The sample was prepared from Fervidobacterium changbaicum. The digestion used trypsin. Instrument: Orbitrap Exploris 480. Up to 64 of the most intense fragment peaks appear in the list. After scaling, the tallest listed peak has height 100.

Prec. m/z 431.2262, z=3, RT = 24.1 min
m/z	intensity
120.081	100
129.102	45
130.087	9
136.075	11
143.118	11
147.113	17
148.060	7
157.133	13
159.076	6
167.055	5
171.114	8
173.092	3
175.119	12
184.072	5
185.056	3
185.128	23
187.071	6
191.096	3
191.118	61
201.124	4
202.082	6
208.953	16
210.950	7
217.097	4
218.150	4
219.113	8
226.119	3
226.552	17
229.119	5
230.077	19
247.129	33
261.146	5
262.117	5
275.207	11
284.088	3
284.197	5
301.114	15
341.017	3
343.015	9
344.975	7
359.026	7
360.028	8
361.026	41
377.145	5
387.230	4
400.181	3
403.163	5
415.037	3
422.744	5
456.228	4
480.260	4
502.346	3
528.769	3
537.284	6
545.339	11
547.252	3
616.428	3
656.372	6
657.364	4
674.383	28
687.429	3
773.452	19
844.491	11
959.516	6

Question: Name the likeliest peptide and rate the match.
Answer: AFNDAVENGVKK - 0.99

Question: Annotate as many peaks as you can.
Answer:
ion	m/z
y1	147.113
y2	275.207
y5	545.339
y6	674.383
y7	773.452
y7++	387.230
y8	844.491
y8++	422.744
y9	959.516
y9++	480.260
y10++	537.284
b2	219.113
y1-H2O	129.102
y1-NH3	130.087
y6-H2O	656.372
y6-NH3	657.364
y10-NH3++	528.769
a2	191.118
int(AV-CO)	143.118
int(DA-CO)	159.076
int(AV)	171.114
int(DA)	187.071
int(VE-CO)	201.124
int(ND-CO)	202.082
int(VE)	229.119
int(ND)	230.077
int(FN)	262.117
int(NDA)	301.114
int(FND)	377.145
int(NDAV)	400.181
imm F	120.081

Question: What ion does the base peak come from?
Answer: m/z 120.081 corresponds to imm F, i.e. the immonium ion of phenylalanine.

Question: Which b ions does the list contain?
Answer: b2.

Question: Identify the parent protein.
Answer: CoA-binding protein (CBS1_09675, A0ABX5QU45), residues 76 to 87.